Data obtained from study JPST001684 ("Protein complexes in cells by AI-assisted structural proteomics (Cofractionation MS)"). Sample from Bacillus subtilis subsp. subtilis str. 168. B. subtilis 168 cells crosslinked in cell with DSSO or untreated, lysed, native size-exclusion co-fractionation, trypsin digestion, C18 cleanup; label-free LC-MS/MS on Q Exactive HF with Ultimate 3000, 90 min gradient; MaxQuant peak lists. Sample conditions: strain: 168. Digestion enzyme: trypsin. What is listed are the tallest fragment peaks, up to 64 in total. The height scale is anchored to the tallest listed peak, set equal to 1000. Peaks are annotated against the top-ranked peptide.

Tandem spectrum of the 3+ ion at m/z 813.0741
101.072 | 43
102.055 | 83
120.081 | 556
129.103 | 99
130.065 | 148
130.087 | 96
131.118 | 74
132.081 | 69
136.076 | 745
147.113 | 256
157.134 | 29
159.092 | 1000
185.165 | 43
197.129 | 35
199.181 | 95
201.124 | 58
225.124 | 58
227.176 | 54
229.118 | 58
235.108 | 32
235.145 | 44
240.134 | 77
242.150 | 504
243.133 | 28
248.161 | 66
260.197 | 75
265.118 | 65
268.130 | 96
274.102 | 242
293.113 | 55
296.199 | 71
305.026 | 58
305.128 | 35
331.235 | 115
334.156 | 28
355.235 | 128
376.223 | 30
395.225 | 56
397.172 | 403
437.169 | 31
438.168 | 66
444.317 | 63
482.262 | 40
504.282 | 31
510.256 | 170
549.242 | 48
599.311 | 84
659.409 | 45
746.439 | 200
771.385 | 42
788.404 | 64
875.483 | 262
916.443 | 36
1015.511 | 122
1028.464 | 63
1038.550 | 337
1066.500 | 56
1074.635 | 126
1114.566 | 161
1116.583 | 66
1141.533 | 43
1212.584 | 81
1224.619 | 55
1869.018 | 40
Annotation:
147.113	y1 +K
260.197	y2 +L
331.235	y3 +A
444.317	y4 +L
659.409	y6 +SQ
746.439	y7 +S
875.483	y8 +E
1038.550	y9 +Y
1224.619	y10 +W
242.150	b2 +IQ
355.235	b3 +I
129.103	y1-H2O
130.087	y1-NH3
225.124	b2-NH3
265.118	int YE-CO
293.113	int YE
334.156	int FW
376.223	int IYV
504.282	int QIYV
101.072	imm(Q)
102.055	imm(E)
120.081	imm(F)
136.076	imm(Y)
159.092	imm(W)
What it could be:
- IQIYVGNYDFWYESSQLALK | almost certain, 99%
Modified residues: none
Theoretical neutral mass: 2436.2002 Da
Error: +0.1 ppm
Share of listed intensity explained: 61%
Backbone bonds with an ion: 11 of 19
Source protein: Uncharacterized ABC transporter ATP-binding protein YkpA (ykpA, O31716)
Measured neutral mass: 2436.200 Da
Order taken from the database: I1-Q2, Y4-F10, S15-Q16